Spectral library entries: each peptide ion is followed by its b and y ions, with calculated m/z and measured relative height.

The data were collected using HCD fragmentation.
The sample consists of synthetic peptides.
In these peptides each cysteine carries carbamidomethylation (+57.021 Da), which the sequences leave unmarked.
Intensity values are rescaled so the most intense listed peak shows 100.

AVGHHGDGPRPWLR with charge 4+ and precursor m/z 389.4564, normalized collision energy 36
```
{171.113, 5} [b_2]
{175.119, 37} [y_1]
{286.171, 2} [y_4++]
{288.203, 4} [y_2]
{397.544, 9} [y_10+++]
{412.748, 2} [y_6++]
{441.259, 100} [y_7++]
{443.230, 3} [y_11+++]
{462.238, 3} [y_12+++]
{474.282, 3} [y_3]
{498.772, 2} [y_8++]
{527.283, 23} [y_9++]
{571.335, 37} [y_4]
{595.812, 47} [y_10++]
{664.342, 2} [y_11++]
{692.853, 1} [y_12++]
{881.510, 2} [y_7]
```

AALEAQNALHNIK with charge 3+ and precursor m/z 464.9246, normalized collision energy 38
```
{143.081, 59} [b_2]
{147.113, 45} [y_1]
{256.166, 10} [b_3]
{260.197, 17} [y_2]
{312.695, 3} [y_5++]
{348.214, 3} [y_6++]
{374.240, 62} [y_3]
{405.235, 4} [y_7++]
{456.245, 3} [b_5]
{469.264, 4} [y_8++]
{504.783, 13} [y_9++]
{511.299, 100} [y_4]
{569.304, 5} [y_10++]
{624.383, 51} [y_5]
{695.420, 36} [y_6]
{809.463, 67} [y_7]
{937.521, 8} [y_8]
{1008.559, 21} [y_9]
{1137.601, 6} [y_10]
```

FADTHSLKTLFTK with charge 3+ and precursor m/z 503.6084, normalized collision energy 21
```
{147.113, 3} [y_1]
{219.113, 23} [b_2]
{248.160, 2} [y_2]
{334.140, 3} [b_3]
{395.229, 1} [y_3]
{450.732, 3} [b_8++]
{469.289, 4} [y_8++]
{508.313, 1} [y_4]
{537.819, 4} [y_9++]
{588.343, 12} [y_10++]
{609.361, 4} [y_5]
{631.332, 1} [b_11++]
{645.856, 100} [y_11++]
{681.375, 57} [y_12++]
{737.456, 2} [y_6]
```

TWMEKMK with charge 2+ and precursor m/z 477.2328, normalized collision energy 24
```
{147.113, 7} [y_1]
{278.153, 3} [y_2]
{288.134, 45} [b_2]
{406.248, 4} [y_3]
{419.175, 2} [b_3]
{426.709, 13} [y_6++]
{535.291, 11} [y_4]
{548.217, 2} [b_4]
{666.331, 100} [y_5]
{807.353, 4} [b_6]
{852.411, 8} [y_6]
```

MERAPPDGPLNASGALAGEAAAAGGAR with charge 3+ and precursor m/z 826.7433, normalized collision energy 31
```
{175.119, 5} [y_1]
{261.090, 2} [b_2]
{303.178, 3} [y_3]
{360.199, 12} [y_4]
{417.191, 7} [b_3]
{427.695, 2} [b_8++]
{431.236, 15} [y_5]
{476.221, 6} [b_9++]
{488.229, 12} [b_4]
{502.273, 20} [y_6]
{532.763, 4} [b_10++]
{573.310, 26} [y_7]
{585.281, 4} [b_5]
{589.785, 9} [b_11++]
{625.303, 24} [b_12++]
{644.347, 32} [y_8]
{668.819, 4} [b_13++]
{697.330, 13} [b_14++]
{732.849, 28} [b_15++]
{773.390, 18} [y_9]
{789.391, 16} [b_16++]
{797.361, 19} [b_7]
{824.909, 11} [b_17++]
{830.411, 100} [y_10]
{853.420, 4} [b_18++]
{854.383, 14} [b_8]
{901.449, 74} [y_11]
{917.941, 4} [b_19++]
{953.460, 2} [b_20++]
{988.978, 2} [b_21++]
{996.001, 4} [y_23++]
{1014.533, 25} [y_12]
{1064.519, 7} [b_10]
{1085.570, 7} [y_13]
{1142.591, 15} [y_14]
{1178.562, 4} [b_11]
{1229.623, 14} [y_15]
{1249.599, 4} [b_12]
{1300.660, 5} [y_16]
{1336.631, 2} [b_13]
{1393.653, 2} [b_14]
{1414.703, 3} [y_17]
{1464.690, 5} [b_15]
```

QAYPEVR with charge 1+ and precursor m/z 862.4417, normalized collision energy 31
```
{175.119, 77} [y_1]
{200.103, 17} [b_2]
{274.187, 100} [y_2]
{363.166, 18} [b_3]
{500.283, 38} [y_4]
{663.346, 13} [y_5]
```